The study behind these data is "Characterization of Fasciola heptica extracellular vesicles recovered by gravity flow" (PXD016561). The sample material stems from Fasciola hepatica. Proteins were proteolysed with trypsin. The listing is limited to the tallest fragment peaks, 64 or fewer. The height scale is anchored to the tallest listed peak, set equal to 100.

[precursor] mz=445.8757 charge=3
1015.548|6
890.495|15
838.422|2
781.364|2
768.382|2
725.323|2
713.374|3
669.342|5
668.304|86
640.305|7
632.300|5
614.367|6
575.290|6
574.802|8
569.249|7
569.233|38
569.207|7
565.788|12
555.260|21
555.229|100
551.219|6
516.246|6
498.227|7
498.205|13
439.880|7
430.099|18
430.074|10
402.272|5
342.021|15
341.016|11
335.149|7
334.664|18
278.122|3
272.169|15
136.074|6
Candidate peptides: {"SHDTGAVIGYC(+57.02)R": "secure"}
Molecular formula: C55H86N18O19S; Calculated monoisotopic mass: 1334.6037 Da; Cleavages seen: 6 of 11; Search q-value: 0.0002; Observed mass: 1334.605 Da
Explained peaks:
555.229 → y4
668.304 → b7
569.233 → b6
334.664 → y5(2+)
498.205 → y3
335.149 → y2
439.880 → p-18(3+)
640.305 → a7
551.219 → b6-18
136.074 → imm Y
278.122 → y4(2+)
838.422 → y7